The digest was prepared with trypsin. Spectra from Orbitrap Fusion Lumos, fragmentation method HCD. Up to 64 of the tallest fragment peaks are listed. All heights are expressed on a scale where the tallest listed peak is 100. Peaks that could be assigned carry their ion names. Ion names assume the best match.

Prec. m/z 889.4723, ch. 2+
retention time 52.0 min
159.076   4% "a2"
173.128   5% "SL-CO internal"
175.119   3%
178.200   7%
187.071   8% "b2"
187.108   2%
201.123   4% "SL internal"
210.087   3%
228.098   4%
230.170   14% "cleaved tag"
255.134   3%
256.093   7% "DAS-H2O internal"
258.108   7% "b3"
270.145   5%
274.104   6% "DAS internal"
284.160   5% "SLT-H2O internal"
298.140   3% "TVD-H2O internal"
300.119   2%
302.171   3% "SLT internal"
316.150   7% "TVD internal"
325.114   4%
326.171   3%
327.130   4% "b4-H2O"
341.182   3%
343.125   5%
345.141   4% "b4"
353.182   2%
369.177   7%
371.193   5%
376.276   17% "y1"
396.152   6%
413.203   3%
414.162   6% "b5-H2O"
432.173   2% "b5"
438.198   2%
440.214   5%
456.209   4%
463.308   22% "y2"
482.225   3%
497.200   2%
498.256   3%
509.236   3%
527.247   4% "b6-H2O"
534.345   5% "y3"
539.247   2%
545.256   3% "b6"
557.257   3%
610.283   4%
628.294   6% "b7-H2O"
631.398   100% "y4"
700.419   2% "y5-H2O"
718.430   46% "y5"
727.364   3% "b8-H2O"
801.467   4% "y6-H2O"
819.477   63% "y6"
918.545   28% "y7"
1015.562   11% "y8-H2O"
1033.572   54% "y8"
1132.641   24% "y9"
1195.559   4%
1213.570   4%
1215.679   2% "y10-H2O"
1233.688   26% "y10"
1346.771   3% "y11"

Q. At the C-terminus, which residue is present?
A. Lysine, K.

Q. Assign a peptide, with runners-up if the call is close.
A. ADASSLTVDVTSPASK[TMT6plex] (99%)

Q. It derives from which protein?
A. Golgi reassembly-stacking protein 2 (Gorasp2, Q99JX3), residues 407 to 422.